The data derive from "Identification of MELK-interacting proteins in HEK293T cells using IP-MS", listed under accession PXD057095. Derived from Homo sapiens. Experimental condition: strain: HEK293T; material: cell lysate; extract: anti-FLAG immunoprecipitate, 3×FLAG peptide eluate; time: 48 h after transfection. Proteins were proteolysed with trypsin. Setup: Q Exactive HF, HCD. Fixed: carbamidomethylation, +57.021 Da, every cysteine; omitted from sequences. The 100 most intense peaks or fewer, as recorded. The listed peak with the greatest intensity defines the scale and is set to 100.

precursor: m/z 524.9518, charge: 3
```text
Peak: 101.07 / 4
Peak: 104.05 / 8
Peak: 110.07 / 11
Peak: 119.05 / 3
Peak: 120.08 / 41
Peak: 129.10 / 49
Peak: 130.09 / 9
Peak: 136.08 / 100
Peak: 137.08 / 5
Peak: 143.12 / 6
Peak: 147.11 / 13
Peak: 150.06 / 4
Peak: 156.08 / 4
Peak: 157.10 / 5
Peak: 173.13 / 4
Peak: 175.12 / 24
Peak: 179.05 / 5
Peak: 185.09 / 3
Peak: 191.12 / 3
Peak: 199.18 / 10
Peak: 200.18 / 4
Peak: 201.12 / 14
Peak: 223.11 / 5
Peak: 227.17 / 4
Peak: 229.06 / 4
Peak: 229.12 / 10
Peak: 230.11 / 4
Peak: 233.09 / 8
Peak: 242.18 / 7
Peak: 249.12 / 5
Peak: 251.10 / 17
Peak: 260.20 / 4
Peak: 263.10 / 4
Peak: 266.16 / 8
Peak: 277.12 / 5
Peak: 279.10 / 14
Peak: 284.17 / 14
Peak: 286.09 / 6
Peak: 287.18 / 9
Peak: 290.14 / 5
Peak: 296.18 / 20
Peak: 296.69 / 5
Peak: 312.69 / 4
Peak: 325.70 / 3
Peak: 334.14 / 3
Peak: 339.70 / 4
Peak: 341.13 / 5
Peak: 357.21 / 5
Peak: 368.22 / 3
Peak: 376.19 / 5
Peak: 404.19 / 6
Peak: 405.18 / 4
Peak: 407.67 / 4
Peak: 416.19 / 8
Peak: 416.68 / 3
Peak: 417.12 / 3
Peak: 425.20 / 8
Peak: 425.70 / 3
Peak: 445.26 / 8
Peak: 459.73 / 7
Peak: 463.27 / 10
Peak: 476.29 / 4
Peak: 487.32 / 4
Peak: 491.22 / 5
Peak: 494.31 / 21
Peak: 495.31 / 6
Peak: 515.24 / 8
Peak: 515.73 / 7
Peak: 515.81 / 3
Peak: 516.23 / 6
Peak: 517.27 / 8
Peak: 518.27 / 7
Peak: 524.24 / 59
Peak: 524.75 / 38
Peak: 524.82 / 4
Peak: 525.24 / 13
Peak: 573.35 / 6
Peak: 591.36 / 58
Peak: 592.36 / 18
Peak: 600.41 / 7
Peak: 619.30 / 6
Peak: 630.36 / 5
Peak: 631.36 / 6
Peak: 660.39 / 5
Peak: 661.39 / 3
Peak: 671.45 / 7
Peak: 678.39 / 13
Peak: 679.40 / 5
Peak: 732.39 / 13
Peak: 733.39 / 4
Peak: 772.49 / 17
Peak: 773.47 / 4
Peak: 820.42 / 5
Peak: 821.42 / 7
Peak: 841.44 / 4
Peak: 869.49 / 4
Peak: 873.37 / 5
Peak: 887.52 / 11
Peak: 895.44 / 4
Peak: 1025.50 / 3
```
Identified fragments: 147.11 -> y1 +K | 284.17 -> y2 +H | 494.31 -> y4 +PL | 591.36 -> y5 +P | 296.18 -> y5^2 | 678.39 -> y6 +S | 339.70 -> y6^2 | 841.44 -> y7 +Y | 242.18 -> b2 +LK | 357.21 -> b3 +D | 732.39 -> b6 +LFD | 895.44 -> b7 +Y | 129.10 -> y1-H2O | 130.09 -> y1-NH3 | 266.16 -> y2-H2O | 660.39 -> y6-H2O | 157.10 -> int(SP-CO) | 185.09 -> int(SP) | 201.12 -> int(DL-CO) | 223.11 -> int(YS-CO) | 229.12 -> int(DL) | 233.09 -> int(YS-H2O) | 251.10 -> int(YS) | 263.10 -> int(FD) | 279.10 -> int(DY) | 445.26 -> int(PPLH) | 491.22 -> int(DLFD) | 110.07 -> immonium H | 120.08 -> immonium F | 136.08 -> immonium Y | 137.08 -> immonium Y 13C | 296.69 -> y5^2 13C | 495.31 -> y4 13C | 592.36 -> y5 13C | 679.40 -> y6 13C
Leading candidate: LKDLFDYSPPLHK - high
Mods: none
Elemental formula: C75H113N17O20
Bonds covered: 8 of 12
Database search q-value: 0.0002
Source protein: Bcl-2-associated transcription factor 1 (BCLAF1, Q9NYF8)
Location: 505-517
Species: Homo sapiens
Precursor neutral mass: 1571.834 Da